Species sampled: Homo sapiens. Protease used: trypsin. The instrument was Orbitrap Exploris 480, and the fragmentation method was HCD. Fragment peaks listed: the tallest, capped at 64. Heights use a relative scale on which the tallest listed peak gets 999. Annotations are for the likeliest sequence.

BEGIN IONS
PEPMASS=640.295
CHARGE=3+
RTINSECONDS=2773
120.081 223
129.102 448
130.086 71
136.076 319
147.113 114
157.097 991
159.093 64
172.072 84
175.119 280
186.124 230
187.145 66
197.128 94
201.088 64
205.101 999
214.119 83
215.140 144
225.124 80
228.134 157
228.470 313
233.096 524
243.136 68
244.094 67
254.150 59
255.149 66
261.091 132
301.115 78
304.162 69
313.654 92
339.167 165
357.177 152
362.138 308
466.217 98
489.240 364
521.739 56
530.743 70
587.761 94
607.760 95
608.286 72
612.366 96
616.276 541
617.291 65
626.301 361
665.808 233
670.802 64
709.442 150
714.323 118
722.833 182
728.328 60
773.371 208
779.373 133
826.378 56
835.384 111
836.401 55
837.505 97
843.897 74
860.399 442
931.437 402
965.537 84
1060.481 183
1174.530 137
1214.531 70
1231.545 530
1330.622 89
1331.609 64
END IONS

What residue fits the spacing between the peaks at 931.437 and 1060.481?
The spacing of 129.044 matches glutamate (E), whose residue mass is 129.043.

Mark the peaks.
175.119 (y(1)), 304.162 (y(2)), 489.240 (y(4)), 626.301 (y(5)), 313.654 (y(5)(2+)), 773.371 (y(6)), 860.399 (y(7)), 931.437 (y(8)), 466.217 (y(8)(2+)), 1060.481 (y(9)), 530.743 (y(9)(2+)), 1174.530 (y(10)), 587.761 (y(10)(2+)), 1231.545 (y(11)), 616.276 (y(11)(2+)), 1330.622 (y(12)), 665.808 (y(12)(2+)), 722.833 (y(13)(2+)), 779.373 (y(14)(2+)), 843.897 (y(15)(2+)), 233.096 (b(2)), 362.138 (b(3)), 608.286 (y(5)-H2O), 521.739 (y(9)-H2O(2+)), 1214.531 (y(11)-NH3), 607.760 (y(11)-NH3(2+)), 714.323 (y(13)-NH3(2+)), 835.384 (y(15)-NH3(2+)), 728.328 (b(7)-NH3), 205.101 (a(2)), 129.102 (VG-CO internal), 157.097 (VG internal), 172.072 (GN internal), 186.124 (NV-CO internal), 201.088 (EA internal), 214.119 (NV internal), 215.140 (EL-CO internal), 225.124 (EL-H2O internal), 228.134 (LN internal), 243.136 (EL internal), 244.094 (NE internal), 261.091 (ME internal), 301.115 (GNE internal), 339.167 (ELN-H2O internal), 357.177 (ELN internal), 120.081 (immonium F)

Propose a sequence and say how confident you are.
TMELNVGNEASFHGQER (0.99)

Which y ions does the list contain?
y1, y2, y4, y5, y6, y7, y8, y9, y10, y11, y12, y13, y14 and y15.

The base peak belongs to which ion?
m/z 205.101 is labelled a(2), which refers to the first 2 residues (TM), charge 1+, minus CO.